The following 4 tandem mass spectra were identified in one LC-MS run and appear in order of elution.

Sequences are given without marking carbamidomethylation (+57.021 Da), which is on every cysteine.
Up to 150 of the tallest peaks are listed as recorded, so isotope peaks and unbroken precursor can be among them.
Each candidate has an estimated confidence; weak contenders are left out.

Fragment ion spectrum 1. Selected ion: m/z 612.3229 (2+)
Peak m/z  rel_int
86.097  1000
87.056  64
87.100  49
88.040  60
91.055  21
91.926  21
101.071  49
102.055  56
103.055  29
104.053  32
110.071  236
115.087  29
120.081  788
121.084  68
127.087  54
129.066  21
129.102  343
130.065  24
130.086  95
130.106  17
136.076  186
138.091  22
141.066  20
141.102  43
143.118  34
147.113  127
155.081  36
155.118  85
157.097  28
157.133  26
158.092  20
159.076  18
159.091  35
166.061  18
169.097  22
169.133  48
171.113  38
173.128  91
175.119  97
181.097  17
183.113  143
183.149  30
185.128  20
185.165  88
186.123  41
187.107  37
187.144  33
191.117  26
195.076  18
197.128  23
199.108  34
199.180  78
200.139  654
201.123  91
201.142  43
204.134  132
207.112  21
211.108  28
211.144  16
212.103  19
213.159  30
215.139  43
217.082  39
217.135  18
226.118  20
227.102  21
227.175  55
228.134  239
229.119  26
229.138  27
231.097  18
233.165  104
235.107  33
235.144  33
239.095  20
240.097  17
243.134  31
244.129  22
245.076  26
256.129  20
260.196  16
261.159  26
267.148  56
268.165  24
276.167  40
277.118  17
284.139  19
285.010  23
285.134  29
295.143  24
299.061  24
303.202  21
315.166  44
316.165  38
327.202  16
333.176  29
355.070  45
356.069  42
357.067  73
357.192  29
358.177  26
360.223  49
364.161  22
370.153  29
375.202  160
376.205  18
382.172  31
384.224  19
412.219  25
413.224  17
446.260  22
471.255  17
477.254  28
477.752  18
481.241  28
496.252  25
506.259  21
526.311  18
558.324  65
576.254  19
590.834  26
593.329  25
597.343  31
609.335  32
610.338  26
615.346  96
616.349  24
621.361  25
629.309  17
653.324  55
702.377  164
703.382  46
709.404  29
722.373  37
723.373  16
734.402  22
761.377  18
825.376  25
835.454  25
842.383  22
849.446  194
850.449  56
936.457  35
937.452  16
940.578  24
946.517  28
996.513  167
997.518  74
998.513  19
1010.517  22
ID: NLFFSGPTGVGK
Probability correct: 0.99
Theoretical neutral mass: 1222.6346 Da | From protein: AAA ATPase (Cthe_2418, A3DI41) | Stretches of unproven order: N1-L2, P7-T8
Annotation:
86.097  L/I immonium
87.056  a1
87.100  L/I immonium isotope
120.081  F immonium
121.084  F immonium isotope
127.087  int. GP-CO
129.102  y1-H2O
130.086  y1-NH3
130.106  y1-H2O isotope
141.066  int. TG-H2O
147.113  y1
155.081  int. GP
157.097  int. GV
159.076  int. TG
171.113  int. PT-CO
181.097  int. PT-H2O
186.123  y2-H2O
187.107  y2-NH3
199.108  int. PT
200.139  a2
201.142  a2 isotope
204.134  y2
207.112  int. FS-CO
211.108  b2-NH3
228.134  b2
229.138  b2 isotope
233.165  int. LF-CO
235.107  int. FS
256.129  int. GPT
261.159  int. LF
267.148  int. FF-CO
295.143  int. FF
303.202  y3
315.166  int. TGVG
357.192  b3-H2O
358.177  b3-NH3
360.223  y4
375.202  b3
376.205  b3 isotope
412.219  int. PTGVG
558.324  y6
615.346  y7
616.349  y7 isotope
702.377  y8
703.382  y8 isotope
849.446  y9
850.449  y9 isotope
996.513  y10
997.518  y10 isotope
998.513  y10 2nd isotope

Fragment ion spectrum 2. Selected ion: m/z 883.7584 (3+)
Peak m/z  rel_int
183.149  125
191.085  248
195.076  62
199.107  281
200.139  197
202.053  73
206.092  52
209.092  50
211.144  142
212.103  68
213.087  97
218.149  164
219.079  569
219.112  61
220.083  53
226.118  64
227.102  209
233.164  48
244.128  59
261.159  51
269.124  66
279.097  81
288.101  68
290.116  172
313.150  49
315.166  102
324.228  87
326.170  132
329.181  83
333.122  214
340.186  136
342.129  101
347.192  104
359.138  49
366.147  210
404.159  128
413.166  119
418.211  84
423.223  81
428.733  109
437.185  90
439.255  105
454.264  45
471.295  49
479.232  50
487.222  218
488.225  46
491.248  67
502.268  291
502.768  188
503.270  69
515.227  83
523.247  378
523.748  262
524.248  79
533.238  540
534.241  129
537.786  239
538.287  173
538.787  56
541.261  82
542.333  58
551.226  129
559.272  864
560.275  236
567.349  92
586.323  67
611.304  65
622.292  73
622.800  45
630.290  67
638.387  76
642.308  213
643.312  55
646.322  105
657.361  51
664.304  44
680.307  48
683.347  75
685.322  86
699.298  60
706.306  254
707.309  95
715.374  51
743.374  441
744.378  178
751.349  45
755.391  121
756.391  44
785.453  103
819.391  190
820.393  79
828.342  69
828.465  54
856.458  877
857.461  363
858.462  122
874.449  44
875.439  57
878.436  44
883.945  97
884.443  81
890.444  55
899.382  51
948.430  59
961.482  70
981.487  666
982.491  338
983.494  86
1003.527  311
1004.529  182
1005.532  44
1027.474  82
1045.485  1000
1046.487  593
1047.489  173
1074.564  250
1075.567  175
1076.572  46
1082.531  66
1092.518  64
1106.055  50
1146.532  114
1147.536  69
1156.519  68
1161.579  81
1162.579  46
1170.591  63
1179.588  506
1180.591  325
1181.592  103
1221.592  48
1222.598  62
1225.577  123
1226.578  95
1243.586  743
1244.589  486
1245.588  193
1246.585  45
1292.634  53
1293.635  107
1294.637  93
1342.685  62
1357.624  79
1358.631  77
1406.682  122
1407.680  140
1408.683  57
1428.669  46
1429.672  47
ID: SMAKDPIIFAM(+15.99)ANPTPEIM(+15.99)PDEAK
Probability correct: 0.99
Theoretical neutral mass: 2648.2536 Da | From protein: Malic protein NAD-binding protein (Cthe_0344, A3DCA3) | Stretches of unproven order: S1-M2, P20-D21, A23-K24
Annotation:
183.149  int. PI-CO
191.085  a2
199.107  int. PT
200.139  y2-H2O
209.092  int. PE-H2O
211.144  int. PI
212.103  int. NP
213.087  int. DP
218.149  y2
219.079  b2
219.112  int. FA
220.083  b2 isotope
227.102  int. PE
233.164  int. IF-CO
244.128  int. KD
261.159  int. IF
290.116  b3
313.150  int. NPT
315.166  int. AKD
324.228  int. PII
326.170  int. DPI
329.181  y3-H2O
333.122  int. M(+15.99)AN
340.186  int. PEI
342.129  int. PDE
347.192  y3
366.147  int. FAM(+15.99)
404.159  int. AM(+15.99)AN
413.166  int. PDEA
418.211  b4
428.733  b8 2+
437.185  int. FAM(+15.99)A
439.255  int. DPII
454.264  int. KDPI
471.295  int. PIIF
479.232  int. IFAM(+15.99)
487.222  int. PEIM(+15.99)
488.225  int. PEIM(+15.99) isotope
491.248  y9-CH4SO 2+
502.268  b9 2+
502.768  b9 2+ isotope
503.270  b9 2+ 2nd isotope
515.227  b5-H2O
523.247  y9 2+
523.748  y9 2+ isotope
524.248  y9 2+ 2nd isotope
533.238  b5
534.241  b5 isotope
537.786  b10 2+
538.287  int. PTPEI
541.261  y5-H2O
542.333  int. PIIFA
559.272  y5
560.275  y5 isotope
611.304  b11 2+
622.292  y11 2+
630.290  b6
642.308  y6-CH4SO
643.312  y6-CH4SO isotope
685.322  int. PTPEIM(+15.99)
699.298  int. PEIM(+15.99)PD
706.306  y6
707.309  y6 isotope
743.374  b7
744.378  b7 isotope
755.391  y7-CH4SO
756.391  y7-CH4SO isotope
819.391  y7
820.393  y7 isotope
828.465  a8
856.458  b8
857.461  b8 isotope
858.462  b8 2nd isotope
948.430  y8
981.487  y9-CH4SO
982.491  y9-CH4SO isotope
983.494  y9-CH4SO 2nd isotope
1003.527  b9
1004.529  b9 isotope
1005.532  b9 2nd isotope
1027.474  y9-H2O
1045.485  y9
1046.487  y9 isotope
1047.489  y9 2nd isotope
1074.564  b10
1075.567  b10 isotope
1076.572  b10 2nd isotope
1082.531  y10-CH4SO
1146.532  y10
1147.536  y10 isotope
1179.588  y11-CH4SO
1180.591  y11-CH4SO isotope
1181.592  y11-CH4SO 2nd isotope
1221.592  b11
1222.598  b11 isotope
1225.577  y11-H2O
1226.578  y11-H2O isotope
1243.586  y11
1244.589  y11 isotope
1245.588  y11 2nd isotope
1246.585  y11 3rd isotope
1292.634  b12
1293.635  y12-CH4SO
1294.637  y12-CH4SO isotope
1342.685  b13-CH4SO
1357.624  y12
1358.631  y12 isotope
1406.682  b13
1407.680  b13 isotope
1408.683  b13 2nd isotope
1428.669  y13
1429.672  y13 isotope

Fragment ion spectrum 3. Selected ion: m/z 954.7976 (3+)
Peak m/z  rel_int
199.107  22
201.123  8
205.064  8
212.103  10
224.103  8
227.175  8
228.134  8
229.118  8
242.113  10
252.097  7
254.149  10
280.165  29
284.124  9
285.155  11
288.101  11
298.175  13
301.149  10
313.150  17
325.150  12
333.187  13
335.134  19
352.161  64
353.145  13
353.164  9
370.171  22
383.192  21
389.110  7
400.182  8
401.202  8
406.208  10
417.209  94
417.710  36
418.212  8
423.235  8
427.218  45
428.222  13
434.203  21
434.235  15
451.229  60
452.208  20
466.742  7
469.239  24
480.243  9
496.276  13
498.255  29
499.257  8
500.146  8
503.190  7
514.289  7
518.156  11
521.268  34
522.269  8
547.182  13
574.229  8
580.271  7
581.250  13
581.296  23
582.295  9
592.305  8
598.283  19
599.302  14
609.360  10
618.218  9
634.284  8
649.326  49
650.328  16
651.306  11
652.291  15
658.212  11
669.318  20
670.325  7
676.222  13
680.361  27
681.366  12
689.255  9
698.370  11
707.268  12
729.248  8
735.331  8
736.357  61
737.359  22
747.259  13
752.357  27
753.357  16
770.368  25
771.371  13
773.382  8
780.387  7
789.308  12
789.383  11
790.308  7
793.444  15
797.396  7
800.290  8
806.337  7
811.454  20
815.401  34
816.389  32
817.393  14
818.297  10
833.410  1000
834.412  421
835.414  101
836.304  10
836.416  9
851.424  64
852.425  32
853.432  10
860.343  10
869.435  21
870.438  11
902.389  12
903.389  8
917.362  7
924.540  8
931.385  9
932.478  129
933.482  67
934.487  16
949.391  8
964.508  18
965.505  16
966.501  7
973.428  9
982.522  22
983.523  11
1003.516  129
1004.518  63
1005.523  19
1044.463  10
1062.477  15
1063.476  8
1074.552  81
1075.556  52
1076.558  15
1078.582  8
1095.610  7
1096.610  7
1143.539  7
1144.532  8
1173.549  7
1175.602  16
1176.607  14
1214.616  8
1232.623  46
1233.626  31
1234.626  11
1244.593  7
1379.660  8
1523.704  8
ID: GNPTVEATVLLEDGSM(+15.99)GTAAVPSGASTGTR
Probability correct: 0.99
Theoretical neutral mass: 2861.3713 Da | From protein: Enolase (eno, B5Y9E0) | Stretches of unproven order: G1-T4, E12-D13, G14-S15, G28-R30
Annotation:
199.107  int. PT
201.123  int. TV
205.064  int. M(+15.99)G
212.103  int. NP
224.103  int. PSG-H2O
227.175  int. LL
229.118  int. VE
242.113  int. PSG
252.097  b3-NH3
280.165  int. PTV-H2O
298.175  int. PTV
301.149  int. GTAA
313.150  int. NPT
333.187  y3
352.161  b4-H2O
353.145  b4-NH3
353.164  b4-H2O isotope
370.171  b4
400.182  int. PSGAS
401.202  int. TVEA
417.209  y9 2+
417.710  y9 2+ isotope
418.212  y9 2+ 2nd isotope
427.218  int. PTVE
428.222  int. PTVE isotope
434.235  y4
451.229  b5-H2O
466.742  y10 2+
469.239  b5
498.255  int. PTVEA
499.257  int. PTVEA isotope
521.268  y5
522.269  y5 isotope
580.271  b6-H2O
581.250  b6-NH3
592.305  y6
598.283  b6
599.302  int. PTVEAT
649.326  y7
650.328  y7 isotope
651.306  b7-H2O
652.291  b7-NH3
669.318  b7
670.325  b7 isotope
736.357  y8
737.359  y8 isotope
752.357  b8-H2O
753.357  b8-H2O isotope
770.368  b8
771.371  b8 isotope
815.401  y9-H2O
816.389  y9-NH3
817.393  y9-NH3 isotope
833.410  y9
834.412  y9 isotope
835.414  y9 2nd isotope
836.416  y9 3rd isotope
851.424  b9-H2O
852.425  b9-H2O isotope
853.432  b9-H2O 2nd isotope
869.435  b9
870.438  b9 isotope
932.478  y10
933.482  y10 isotope
934.487  y10 2nd isotope
964.508  b10-H2O
965.505  b10-H2O isotope
966.501  b10-H2O 2nd isotope
982.522  b10
983.523  b10 isotope
1003.516  y11
1004.518  y11 isotope
1005.523  y11 2nd isotope
1074.552  y12
1075.556  y12 isotope
1076.558  y12 2nd isotope
1078.582  b11-NH3
1095.610  b11
1096.610  b11 isotope
1175.602  y13
1176.607  y13 isotope
1214.616  y14-H2O
1232.623  y14
1233.626  y14 isotope
1234.626  y14 2nd isotope
1379.660  y15
1523.704  y17

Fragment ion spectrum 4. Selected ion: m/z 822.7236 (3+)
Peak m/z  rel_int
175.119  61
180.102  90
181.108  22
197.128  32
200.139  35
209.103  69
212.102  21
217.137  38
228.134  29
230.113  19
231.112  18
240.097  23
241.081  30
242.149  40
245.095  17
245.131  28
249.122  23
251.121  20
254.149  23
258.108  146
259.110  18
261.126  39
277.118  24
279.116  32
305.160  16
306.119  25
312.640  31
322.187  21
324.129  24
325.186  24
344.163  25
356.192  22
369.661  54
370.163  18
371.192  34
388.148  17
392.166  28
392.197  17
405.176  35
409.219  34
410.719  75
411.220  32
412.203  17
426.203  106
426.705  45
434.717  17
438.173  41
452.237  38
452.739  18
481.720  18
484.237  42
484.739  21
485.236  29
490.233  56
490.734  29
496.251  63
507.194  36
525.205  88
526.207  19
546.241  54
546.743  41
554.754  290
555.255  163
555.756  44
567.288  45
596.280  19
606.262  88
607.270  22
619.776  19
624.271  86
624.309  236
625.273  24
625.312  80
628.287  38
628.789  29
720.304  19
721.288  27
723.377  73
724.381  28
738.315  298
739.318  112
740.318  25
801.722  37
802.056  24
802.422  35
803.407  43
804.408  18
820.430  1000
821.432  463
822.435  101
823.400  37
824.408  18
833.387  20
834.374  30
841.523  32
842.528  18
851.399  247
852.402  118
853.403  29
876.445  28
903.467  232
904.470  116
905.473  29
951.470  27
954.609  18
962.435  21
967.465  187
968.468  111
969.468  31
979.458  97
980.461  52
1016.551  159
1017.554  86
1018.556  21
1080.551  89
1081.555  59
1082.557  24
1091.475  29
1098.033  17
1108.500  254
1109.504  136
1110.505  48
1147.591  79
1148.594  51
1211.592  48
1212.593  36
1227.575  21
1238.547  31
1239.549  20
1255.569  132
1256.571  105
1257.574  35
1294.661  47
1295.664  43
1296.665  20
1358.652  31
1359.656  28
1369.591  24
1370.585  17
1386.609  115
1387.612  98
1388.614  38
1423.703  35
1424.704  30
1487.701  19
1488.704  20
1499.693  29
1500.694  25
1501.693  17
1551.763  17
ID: HADNSVNIQEFMIM(+15.99)PVGASSFR
Probability correct: 0.99
Theoretical neutral mass: 2465.1468 Da | From protein: Enolase (eno, A3DBQ5) | Stretches of unproven order: H1-A2
Annotation:
175.119  y1
181.108  a2
197.128  int. PV
200.139  int. NI-CO
209.103  b2
217.137  int. MI-CO
228.134  int. NI
230.113  int. QE-CO
240.097  int. QE-H2O
242.149  int. IQ
245.095  int. M(+15.99)P
245.131  int. MI
249.122  int. EF-CO
251.121  int. FM-CO
254.149  int. PVG
258.108  int. QE
259.110  int. QE isotope
261.126  int. IM(+15.99)
277.118  int. EF
279.116  int. FM
305.160  y2-NH3
306.119  b3-H2O
312.640  b6 2+
322.187  y2
324.129  b3
325.186  int. PVGA
344.163  int. M(+15.99)PV
356.192  int. NIQ
369.661  b7 2+
370.163  b7 2+ isotope
371.192  int. IQE
388.148  int. ADNS
392.166  int. MIM(+15.99)
392.197  y3-NH3
405.176  int. QEF
409.219  y3
410.719  y8 2+
411.220  y8 2+ isotope
426.203  b8 2+
426.705  b8 2+ isotope
438.173  b4
452.237  y9-CH4SO 2+
452.739  y9-CH4SO 2+ isotope
481.720  b9-NH3 2+
484.237  y9 2+
484.739  y9 2+ isotope
485.236  int. NIQE
490.233  b9 2+
490.734  b9 2+ isotope
496.251  y4
507.194  b5-H2O
525.205  b5
526.207  b5 isotope
546.241  b10-NH3 2+
546.743  b10-NH3 2+ isotope
554.754  b10 2+
555.255  b10 2+ isotope
555.756  b10 2+ 2nd isotope
567.288  y5
596.280  a6
606.262  b6-H2O
607.270  b6-H2O isotope
619.776  b11-NH3 2+
624.271  b6
624.309  y6
625.273  b6 isotope
625.312  y6 isotope
628.287  b11 2+
628.789  b11 2+ isotope
720.304  b7-H2O
721.288  b7-NH3
723.377  y7
724.381  y7 isotope
738.315  b7
739.318  b7 isotope
740.318  b7 2nd isotope
802.422  y8-H2O
803.407  y8-NH3
804.408  y8-NH3 isotope
820.430  y8
821.432  y8 isotope
822.435  y8 2nd isotope
823.400  a8
824.408  a8 isotope
833.387  b8-H2O
834.374  b8-NH3
851.399  b8
852.402  b8 isotope
853.403  b8 2nd isotope
903.467  y9-CH4SO
904.470  y9-CH4SO isotope
905.473  y9-CH4SO 2nd isotope
962.435  b9-NH3
967.465  y9
968.468  y9 isotope
969.468  y9 2nd isotope
979.458  b9
980.461  b9 isotope
1016.551  y10-CH4SO
1017.554  y10-CH4SO isotope
1018.556  y10-CH4SO 2nd isotope
1080.551  y10
1081.555  y10 isotope
1082.557  y10 2nd isotope
1091.475  b10-NH3
1108.500  b10
1109.504  b10 isotope
1110.505  b10 2nd isotope
1147.591  y11-CH4SO
1148.594  y11-CH4SO isotope
1211.592  y11
1212.593  y11 isotope
1227.575  a11
1238.547  b11-NH3
1239.549  b11-NH3 isotope
1255.569  b11
1256.571  b11 isotope
1257.574  b11 2nd isotope
1294.661  y12-CH4SO
1295.664  y12-CH4SO isotope
1296.665  y12-CH4SO 2nd isotope
1358.652  y12
1359.656  y12 isotope
1369.591  b12-NH3
1370.585  b12-NH3 isotope
1386.609  b12
1387.612  b12 isotope
1388.614  b12 2nd isotope
1423.703  y13-CH4SO
1424.704  y13-CH4SO isotope
1487.701  y13
1488.704  y13 isotope
1499.693  b13
1500.694  b13 isotope
1501.693  b13 2nd isotope
1551.763  y14-CH4SO

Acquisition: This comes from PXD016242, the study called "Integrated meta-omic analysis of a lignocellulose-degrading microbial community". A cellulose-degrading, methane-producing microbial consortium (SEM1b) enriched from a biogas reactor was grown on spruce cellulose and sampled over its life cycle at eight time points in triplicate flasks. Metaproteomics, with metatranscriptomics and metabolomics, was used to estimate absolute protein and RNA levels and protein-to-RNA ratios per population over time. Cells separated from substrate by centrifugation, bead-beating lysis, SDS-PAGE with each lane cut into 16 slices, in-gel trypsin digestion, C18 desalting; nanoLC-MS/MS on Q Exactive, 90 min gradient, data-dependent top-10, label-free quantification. Conditions of this sample: organism: SEM1b microbial consortium (Ruminiclostridium thermocellum, Coprothermobacter proteolyticus, Methanothermobacter thermautotrophicus and others); material: cells from culture; medium: spruce cellulose medium; time: 13 h. Protein digestion was performed with trypsin. The measurements used Q Exactive as the mass spectrometer and HCD for fragmentation.